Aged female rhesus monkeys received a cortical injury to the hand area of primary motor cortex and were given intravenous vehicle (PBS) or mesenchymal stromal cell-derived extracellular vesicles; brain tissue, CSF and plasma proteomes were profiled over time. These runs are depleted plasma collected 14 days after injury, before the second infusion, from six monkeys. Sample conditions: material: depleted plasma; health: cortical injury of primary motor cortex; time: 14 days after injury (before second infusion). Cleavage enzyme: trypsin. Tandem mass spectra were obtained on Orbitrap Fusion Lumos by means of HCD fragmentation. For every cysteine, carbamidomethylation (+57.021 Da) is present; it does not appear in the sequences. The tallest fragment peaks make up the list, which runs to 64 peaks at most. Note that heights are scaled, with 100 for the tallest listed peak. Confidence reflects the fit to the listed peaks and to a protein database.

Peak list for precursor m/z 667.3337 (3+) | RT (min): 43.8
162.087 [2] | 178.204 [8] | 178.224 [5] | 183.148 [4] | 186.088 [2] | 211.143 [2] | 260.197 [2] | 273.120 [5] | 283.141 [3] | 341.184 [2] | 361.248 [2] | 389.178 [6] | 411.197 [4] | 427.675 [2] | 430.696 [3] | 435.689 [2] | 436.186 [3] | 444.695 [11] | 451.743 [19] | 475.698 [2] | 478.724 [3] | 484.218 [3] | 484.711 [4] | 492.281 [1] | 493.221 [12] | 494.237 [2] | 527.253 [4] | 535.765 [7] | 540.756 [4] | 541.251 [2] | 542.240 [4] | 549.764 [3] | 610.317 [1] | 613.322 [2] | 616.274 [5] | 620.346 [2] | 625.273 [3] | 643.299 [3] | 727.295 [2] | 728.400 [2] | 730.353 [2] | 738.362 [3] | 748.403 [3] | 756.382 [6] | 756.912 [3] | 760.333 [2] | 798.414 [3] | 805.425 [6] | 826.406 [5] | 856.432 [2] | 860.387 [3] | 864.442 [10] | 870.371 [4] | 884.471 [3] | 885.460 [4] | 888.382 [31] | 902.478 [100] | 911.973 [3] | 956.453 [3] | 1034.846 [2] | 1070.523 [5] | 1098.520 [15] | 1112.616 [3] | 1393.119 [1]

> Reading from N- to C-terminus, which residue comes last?
K, that is, lysine.

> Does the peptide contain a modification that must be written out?
Negative.

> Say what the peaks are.
y2 +LK 260.20
y3 +T 361.25
y4 +M 492.28
y5 +Q 620.35
y6 +Q 748.40
y7 +G 805.43
y8 +P 902.48
y8++ 451.74
y10 +PL 1112.62
y15++ 864.44
b3 +SGQ 273.12
b8 888.38
b8++ 444.70
b9++ +P 493.22
b10 +L 1098.52
b10++ 549.76
y8-H2O 884.47
y8-NH3 885.46
b8-H2O 870.37
b8-H2O++ 435.69
b8-NH3++ 436.19
b9-H2O++ 484.22
b9-NH3++ 484.71
b10-H2O++ 540.76
b10-NH3++ 541.25
a8 860.39
a10 1070.52
int(PL-CO) 183.15
int(GQ) 186.09
int(PL) 211.14
int(PGQ) 283.14
int(PGQQ) 411.20
int(PGQQM) 542.24

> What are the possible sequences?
{"SGQSEDRQPLPGQQMTLK": "98%"}